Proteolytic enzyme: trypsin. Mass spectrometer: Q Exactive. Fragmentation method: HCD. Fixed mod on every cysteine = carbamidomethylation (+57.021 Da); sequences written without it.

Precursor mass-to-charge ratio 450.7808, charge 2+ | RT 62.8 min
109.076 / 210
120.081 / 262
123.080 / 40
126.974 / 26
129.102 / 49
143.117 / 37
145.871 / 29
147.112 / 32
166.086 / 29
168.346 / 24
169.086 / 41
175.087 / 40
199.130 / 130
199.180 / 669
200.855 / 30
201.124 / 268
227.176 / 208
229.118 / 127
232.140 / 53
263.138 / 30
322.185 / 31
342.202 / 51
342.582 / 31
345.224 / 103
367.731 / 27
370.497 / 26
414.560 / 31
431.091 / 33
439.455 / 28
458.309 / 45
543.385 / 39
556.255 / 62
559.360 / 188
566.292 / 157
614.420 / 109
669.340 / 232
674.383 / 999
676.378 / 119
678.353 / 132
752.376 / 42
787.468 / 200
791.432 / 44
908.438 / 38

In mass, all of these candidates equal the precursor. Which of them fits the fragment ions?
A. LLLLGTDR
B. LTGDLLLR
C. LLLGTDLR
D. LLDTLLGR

Choice D, LLDTLLGR. Count of matched b and y ions: 3 for A, 1 for B, 3 for C and 8 for D.

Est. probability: 0.99
Marked peaks: y_2 +GR at 232.140, y_3 +L at 345.224, y_4 +L at 458.309, y_5 +T at 559.360, y_6 +D at 674.383, y_7 +L at 787.468, b_2 +LL at 227.176, b_3 +D at 342.202, a_2 at 199.180, int(LD-CO) at 201.124, int(LD) at 229.118